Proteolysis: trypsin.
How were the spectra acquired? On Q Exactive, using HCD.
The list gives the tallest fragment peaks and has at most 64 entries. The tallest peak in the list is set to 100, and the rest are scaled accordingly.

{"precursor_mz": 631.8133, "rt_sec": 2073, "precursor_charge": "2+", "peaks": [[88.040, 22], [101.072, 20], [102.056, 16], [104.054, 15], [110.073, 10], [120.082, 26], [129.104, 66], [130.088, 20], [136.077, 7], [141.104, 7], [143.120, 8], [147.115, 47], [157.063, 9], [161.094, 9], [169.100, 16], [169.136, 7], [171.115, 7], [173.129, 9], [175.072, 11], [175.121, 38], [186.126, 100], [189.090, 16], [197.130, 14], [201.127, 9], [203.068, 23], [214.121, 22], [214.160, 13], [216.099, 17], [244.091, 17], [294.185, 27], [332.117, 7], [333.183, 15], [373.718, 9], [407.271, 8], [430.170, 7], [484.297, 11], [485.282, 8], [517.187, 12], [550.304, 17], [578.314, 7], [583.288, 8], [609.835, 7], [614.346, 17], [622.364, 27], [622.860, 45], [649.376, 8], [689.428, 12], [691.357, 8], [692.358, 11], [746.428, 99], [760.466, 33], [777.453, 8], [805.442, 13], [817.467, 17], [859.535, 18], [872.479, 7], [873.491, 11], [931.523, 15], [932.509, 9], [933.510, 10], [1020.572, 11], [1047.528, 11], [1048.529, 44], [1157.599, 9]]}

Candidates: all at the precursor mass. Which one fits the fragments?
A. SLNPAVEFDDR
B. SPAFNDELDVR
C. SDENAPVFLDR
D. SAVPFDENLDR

C = SDENAPVFLDR. Counting the matched b and y ions gives 2 for A, 1 for B, 7 for C and 1 for D.

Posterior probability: 0.99
Identified fragments: 88.040 imm(D), 102.056 imm(E), 120.082 imm(F), 175.072 a2, 175.121 y1, 203.068 b2, 373.718 y6 2+, 550.304 y4, 649.376 y5, 746.428 y6, 817.467 y7